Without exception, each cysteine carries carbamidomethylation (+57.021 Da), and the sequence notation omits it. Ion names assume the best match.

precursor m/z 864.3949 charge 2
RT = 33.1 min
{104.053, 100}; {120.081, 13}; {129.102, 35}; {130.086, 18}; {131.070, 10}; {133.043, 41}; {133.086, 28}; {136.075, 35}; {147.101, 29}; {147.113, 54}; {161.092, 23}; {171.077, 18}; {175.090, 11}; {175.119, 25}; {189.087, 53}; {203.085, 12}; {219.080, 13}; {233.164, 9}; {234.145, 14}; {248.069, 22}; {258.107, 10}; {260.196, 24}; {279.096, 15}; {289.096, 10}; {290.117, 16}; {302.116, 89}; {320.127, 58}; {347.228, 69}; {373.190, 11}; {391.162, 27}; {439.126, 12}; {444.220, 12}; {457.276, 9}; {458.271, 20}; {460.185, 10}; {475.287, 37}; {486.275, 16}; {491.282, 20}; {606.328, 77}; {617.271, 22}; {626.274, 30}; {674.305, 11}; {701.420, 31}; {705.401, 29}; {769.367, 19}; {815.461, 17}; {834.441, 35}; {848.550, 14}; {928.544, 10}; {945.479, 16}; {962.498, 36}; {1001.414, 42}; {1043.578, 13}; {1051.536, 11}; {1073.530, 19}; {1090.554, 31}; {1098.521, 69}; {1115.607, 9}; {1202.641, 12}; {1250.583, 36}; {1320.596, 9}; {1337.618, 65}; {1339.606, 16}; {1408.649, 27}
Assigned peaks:
ion	m/z
y1 +K	147.113
y2 +L	260.196
y3 +S	347.228
y4 +Q	475.287
y5 +M	606.328
y6 +V	705.401
y7 +E	834.441
y8 +Q	962.498
y9 +Q	1090.554
y10 +C	1250.583
y11 +S	1337.618
y12 +A	1408.649
b2 +TS	189.087
b3 +M	320.127
b4 +A	391.162
y1-H2O	129.102
y1-NH3	130.086
y4-H2O	457.276
y8-NH3	945.479
y9-NH3	1073.530
y11-NH3	1320.596
b2-H2O	171.077
b3-H2O	302.116
b5-H2O	460.185
a2	161.092
int MA-CO	175.090
int MA	203.085
int SM	219.080
int SC	248.069
int QE	258.107
int CQ	289.096
int SMA	290.117
imm M	104.053
imm C(cam)	133.043
Hits: {"TSMASCQQEVMQSLK": "99%"}
Mods: only the fixed ones | Elemental formula: C68H118N20O26S3 | Calculated mass: 1726.7688 Da | Share of listed intensity explained: 66% | Bond coverage: 13 of 14 | Source protein: DUF1216 domain-containing protein (At3g28790, A0A654FGT3) | Protein positions: 525-539

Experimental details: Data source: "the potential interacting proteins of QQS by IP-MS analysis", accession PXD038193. Sample organism: Arabidopsis thaliana. Conditions of this sample: material: anthers; time: flower stage 12-15; genotype: QQS overexpression (35S:QQS-GFP); extract: anti-GFP immunoprecipitation. Proteins were digested with trypsin. Peptides were fragmented with HCD and the spectra were recorded on LTQ.